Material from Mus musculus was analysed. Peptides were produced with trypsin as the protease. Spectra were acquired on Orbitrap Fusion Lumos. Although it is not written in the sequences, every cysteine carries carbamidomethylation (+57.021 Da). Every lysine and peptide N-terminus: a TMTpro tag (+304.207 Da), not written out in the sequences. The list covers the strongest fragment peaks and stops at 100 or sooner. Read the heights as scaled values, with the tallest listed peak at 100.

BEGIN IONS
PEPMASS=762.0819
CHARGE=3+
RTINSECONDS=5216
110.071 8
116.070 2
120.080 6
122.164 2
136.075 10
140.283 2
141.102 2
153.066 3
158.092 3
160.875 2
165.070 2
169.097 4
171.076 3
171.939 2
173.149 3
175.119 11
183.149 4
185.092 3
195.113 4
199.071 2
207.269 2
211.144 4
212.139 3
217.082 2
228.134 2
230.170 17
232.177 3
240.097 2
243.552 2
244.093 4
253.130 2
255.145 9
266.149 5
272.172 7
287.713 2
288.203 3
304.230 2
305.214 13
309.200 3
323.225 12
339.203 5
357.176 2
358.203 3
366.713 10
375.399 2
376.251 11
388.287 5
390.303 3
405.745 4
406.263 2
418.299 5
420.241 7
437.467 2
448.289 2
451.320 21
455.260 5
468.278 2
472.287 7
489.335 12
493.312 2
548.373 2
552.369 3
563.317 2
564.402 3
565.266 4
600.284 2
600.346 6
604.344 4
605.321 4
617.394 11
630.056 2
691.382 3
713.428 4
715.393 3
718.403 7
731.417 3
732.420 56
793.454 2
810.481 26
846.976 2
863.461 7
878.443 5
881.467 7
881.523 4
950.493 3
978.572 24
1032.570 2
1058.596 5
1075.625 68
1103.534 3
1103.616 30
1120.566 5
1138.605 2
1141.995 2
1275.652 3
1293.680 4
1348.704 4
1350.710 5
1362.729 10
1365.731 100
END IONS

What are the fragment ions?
{"158.092": "y1-NH3", "175.119": "y1", "228.134": "y4-NH3(2+)", "266.149": "internal APP", "288.203": "y2", "305.214": "tag ion", "339.203": "internal PLQ", "357.176": "internal LQD", "376.251": "b1", "405.745": "y7(2+)", "455.260": "y4-NH3", "472.287": "y4", "489.335": "b2", "600.346": "y5", "604.344": "internal PPAPLQ", "617.394": "b3", "713.428": "y6", "715.393": "b4-NH3", "732.420": "b4", "793.454": "y7-NH3", "810.481": "y7", "863.461": "b5", "881.523": "y8", "950.493": "b6", "978.572": "y9", "1058.596": "y10-NH3", "1075.625": "y10", "1120.566": "b8-H2O"}

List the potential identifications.
ALQDMSSTAPPAPLQPSIR
Confidence in the match: 99%
Looks chimeric with: DANLYISGLPR (2+, m/z 761.93): y2 272.172, b3 605.321, b4 718.403, b5 881.467, y10 1103.616, b8 1138.605